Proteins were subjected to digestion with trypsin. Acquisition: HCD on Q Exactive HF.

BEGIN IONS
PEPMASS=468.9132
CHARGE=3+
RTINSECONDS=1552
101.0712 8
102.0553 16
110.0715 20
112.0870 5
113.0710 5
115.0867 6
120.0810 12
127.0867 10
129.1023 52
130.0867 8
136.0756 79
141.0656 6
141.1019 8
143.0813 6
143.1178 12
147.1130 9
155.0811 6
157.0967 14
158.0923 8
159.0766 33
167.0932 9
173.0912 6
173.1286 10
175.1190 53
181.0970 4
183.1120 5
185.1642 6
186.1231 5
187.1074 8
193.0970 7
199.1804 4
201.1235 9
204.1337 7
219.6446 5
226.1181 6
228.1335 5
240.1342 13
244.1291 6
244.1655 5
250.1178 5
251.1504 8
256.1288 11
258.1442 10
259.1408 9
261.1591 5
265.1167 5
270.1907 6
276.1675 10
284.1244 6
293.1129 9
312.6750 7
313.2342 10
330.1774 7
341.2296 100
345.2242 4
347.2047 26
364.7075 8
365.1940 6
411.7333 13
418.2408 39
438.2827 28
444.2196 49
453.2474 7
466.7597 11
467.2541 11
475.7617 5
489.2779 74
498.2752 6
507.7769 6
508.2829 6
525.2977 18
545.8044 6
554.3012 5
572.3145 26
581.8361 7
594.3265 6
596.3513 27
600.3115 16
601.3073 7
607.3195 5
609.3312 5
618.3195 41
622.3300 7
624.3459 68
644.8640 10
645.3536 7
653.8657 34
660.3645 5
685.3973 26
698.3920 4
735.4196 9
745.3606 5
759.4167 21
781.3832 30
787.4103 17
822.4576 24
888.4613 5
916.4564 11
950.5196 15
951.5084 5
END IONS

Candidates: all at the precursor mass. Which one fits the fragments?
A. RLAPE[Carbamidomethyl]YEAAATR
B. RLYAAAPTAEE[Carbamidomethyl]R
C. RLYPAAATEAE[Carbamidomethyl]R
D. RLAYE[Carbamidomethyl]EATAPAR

A = RLAPE[Carbamidomethyl]YEAAATR. A count of matched b and y ions gives 15 for A, 3 for B, 3 for C and 3 for D.

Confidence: very likely
Explained peaks: imm. E (102.0553), imm. R-17 (112.0870), int AA-28 (115.0867), b2-17^2 (127.0867), imm. Y (136.0756), int AA (143.0813), int AT-18 (155.0811), y1-17 (158.0923), int AT (173.0912), y1 (175.1190), b4^2 (219.6446), int AAT-18 (226.1181), int AAT (244.1291), int PE[Carbamidomethyl]-28 (256.1288), y2-17 (259.1408), int YE-28 (265.1167), b2 (270.1907), y2 (276.1675), int PE[Carbamidomethyl] (284.1244), int YE (293.1129), b5^2 (312.6750), a3 (313.2342), y3-17 (330.1774), b3 (341.2296), y3 (347.2047), y4 (418.2408), b4 (438.2827), y5 (489.2779), a5 (596.3513), y6-18 (600.3115), b5-17 (607.3195), y6 (618.3195), b5 (624.3459), a6 (759.4167), y7 (781.3832), b6 (787.4103), a7 (888.4613), b7 (916.4564)